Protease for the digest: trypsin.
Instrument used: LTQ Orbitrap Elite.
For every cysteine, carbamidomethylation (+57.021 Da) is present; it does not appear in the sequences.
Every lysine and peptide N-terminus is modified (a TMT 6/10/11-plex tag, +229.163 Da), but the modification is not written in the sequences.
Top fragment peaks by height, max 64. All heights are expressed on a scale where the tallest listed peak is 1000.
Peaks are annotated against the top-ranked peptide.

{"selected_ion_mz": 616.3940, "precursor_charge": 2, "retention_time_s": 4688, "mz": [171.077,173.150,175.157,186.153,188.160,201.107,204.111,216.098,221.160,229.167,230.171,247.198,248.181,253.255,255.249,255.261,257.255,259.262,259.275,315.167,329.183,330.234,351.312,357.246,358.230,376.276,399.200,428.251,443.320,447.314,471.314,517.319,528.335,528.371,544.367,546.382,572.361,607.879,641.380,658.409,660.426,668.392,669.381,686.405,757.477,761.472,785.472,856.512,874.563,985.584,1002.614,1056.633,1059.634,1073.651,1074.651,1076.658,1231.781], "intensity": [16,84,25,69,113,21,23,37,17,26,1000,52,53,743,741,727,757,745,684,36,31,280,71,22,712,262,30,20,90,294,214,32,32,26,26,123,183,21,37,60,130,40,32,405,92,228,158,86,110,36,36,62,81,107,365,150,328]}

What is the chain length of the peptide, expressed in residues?
A total of 7 residues.

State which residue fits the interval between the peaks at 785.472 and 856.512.
Peak-to-peak difference 71.040; matches alanine (A), residue mass 71.037.

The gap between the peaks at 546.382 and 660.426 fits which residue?
A gap of 114.044 fits asparagine (N), residue mass 114.043.

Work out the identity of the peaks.
y1 (376.276), y2 (447.314), y3 (546.382), y4 (660.426), y5 (761.472), y6 (874.563), b1 (358.230), b2 (471.314), b3 (572.361), b4 (686.405), b5 (785.472), b6 (856.512), y3-H2O (528.371), b4-H2O (668.392), b4-NH3 (669.381), a1 (330.234), a2 (443.320), a3 (544.367), a4 (658.409), a5 (757.477), precursor-NH3²⁺ (607.879), precursor (1231.781), internal TNV (315.167), internal ITN (329.183), internal ITNV (428.251), tag ion (230.171)

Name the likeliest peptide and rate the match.
QITNVAK (confident)

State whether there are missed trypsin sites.
The peptide contains none.

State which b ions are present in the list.
b1, b2, b3, b4, b5 and b6.

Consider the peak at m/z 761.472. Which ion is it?
Identity of m/z 761.472: y5 - the last 5 residues (TNVAK), charge 1+.

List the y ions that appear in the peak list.
y1, y2, y3, y4, y5 and y6.